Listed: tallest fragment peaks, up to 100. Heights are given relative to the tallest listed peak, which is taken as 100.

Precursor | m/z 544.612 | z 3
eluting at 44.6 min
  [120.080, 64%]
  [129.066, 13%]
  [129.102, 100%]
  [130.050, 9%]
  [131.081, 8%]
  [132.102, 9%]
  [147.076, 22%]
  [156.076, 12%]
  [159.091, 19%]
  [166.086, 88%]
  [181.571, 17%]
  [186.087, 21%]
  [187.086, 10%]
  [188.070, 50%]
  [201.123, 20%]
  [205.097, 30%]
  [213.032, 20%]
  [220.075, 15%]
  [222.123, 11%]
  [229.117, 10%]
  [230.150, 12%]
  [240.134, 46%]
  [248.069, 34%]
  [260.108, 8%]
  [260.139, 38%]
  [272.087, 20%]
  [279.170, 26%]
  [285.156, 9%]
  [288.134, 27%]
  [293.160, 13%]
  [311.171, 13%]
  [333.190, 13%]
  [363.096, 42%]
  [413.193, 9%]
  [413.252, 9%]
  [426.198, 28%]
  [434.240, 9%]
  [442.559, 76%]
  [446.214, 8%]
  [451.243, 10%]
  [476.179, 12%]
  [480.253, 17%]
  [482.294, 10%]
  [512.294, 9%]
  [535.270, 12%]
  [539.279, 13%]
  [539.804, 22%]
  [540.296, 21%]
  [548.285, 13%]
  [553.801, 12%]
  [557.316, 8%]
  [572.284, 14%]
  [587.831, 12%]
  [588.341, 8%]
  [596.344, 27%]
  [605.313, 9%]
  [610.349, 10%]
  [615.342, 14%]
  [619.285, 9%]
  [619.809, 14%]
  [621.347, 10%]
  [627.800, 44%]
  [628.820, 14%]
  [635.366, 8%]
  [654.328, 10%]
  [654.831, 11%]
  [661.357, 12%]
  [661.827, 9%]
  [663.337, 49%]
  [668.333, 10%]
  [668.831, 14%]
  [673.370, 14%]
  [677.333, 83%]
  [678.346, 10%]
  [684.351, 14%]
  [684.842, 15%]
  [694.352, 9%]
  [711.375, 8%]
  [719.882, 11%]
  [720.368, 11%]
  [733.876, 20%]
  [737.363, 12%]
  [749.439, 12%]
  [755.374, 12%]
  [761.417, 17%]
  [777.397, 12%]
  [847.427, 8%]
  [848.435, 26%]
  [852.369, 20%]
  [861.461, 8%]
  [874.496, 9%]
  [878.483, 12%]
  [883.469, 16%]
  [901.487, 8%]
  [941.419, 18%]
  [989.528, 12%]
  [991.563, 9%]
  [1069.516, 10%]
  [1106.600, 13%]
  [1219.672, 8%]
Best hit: SC[Carbamidomethyl]DLEKHAKGQVLF, probability 0.99
Modified residues: carbamidomethylation on C2
Backbone bonds with an ion: 8 of 13
Precursor neutral mass: 1630.814 Da
Order not fixed by the main ion series: S1-C2, E5-A8, G10-Q11
Ion assignments: imm F (120.08), y1 (166.09), a2 (220.08), b2 (248.07), y2 (279.17), GQV internal (285.16), b3 (363.10), KGQV internal (413.25), b4 (476.18), b11-17^2+ (619.29), b11^2+ (627.80), y11^2+ (635.37), b12-18^2+ (668.33), b12-17^2+ (668.83), b12^2+ (677.33), b13^2+ (733.88), b7-18 (852.37), b8 (941.42), b9 (1069.52)

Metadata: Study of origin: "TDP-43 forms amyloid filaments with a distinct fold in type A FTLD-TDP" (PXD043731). Sample organism: Homo sapiens. Digestion protease: chymotrypsin. Mass spectrometer: Orbitrap Eclipse. Fragmentation method: HCD.